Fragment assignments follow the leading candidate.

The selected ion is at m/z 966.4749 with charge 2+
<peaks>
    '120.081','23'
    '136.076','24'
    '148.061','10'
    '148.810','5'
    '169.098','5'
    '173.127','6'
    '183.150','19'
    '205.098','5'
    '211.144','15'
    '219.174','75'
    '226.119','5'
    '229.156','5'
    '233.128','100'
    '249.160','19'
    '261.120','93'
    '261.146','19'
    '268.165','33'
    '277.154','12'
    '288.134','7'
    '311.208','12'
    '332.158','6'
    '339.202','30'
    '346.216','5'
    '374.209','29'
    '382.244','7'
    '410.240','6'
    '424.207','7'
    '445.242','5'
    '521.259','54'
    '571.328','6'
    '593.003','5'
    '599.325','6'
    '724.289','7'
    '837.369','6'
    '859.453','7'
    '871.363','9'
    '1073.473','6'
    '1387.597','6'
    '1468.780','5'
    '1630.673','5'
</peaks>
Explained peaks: 120.081 imm F, 136.076 imm Y, 148.061 y1, 205.098 b2, 226.119 internal GAP, 261.146 y2, 268.165 internal PLG, 332.158 internal APY, 339.202 internal APLG, 374.209 internal PYI, 424.207 y3, 445.242 internal APYI, 521.259 y4, 724.289 b7-H2O, 859.453 y8, 871.363 b8-H2O, 1073.473 b10
Best match: FGSEYGTFLAPLGAPYIE
Probability correct: 0.90
Modifications: none
Molecular formula: C93H130N18O27
Monoisotopic mass: 1930.9353 Da
Cleavages seen: 6 of 17
Peptide ends: one end was not made by the enzyme
Residues the ladder does not order: F1-G2, S3-A10, P11-A14

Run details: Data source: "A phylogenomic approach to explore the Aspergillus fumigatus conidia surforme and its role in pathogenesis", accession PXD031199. Cleavage enzyme: trypsin. Spectra were acquired on Q Exactive HF.